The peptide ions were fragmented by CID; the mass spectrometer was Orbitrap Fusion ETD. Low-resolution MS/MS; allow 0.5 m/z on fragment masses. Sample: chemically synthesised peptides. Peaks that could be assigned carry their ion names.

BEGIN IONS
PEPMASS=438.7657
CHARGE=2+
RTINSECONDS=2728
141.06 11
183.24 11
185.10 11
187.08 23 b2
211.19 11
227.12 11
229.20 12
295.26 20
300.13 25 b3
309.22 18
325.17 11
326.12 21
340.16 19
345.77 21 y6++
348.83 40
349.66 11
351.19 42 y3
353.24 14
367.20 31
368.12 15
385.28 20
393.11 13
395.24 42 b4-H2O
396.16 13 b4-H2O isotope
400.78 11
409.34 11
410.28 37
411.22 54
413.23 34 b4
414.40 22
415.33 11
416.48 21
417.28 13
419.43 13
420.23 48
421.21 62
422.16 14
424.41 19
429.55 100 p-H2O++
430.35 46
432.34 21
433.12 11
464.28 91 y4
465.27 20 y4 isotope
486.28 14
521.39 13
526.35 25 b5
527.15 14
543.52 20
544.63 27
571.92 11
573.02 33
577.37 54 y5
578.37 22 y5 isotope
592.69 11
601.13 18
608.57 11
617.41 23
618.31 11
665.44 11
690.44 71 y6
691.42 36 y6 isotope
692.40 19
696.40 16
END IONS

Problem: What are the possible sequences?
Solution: ADLLIFGK
Estimated confidence: 0.95
Could also be: none

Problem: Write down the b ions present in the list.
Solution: b2, b3, b4 and b5.

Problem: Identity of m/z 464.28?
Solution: m/z 464.28 is y4: the last 4 residues (IFGK), charge 1+.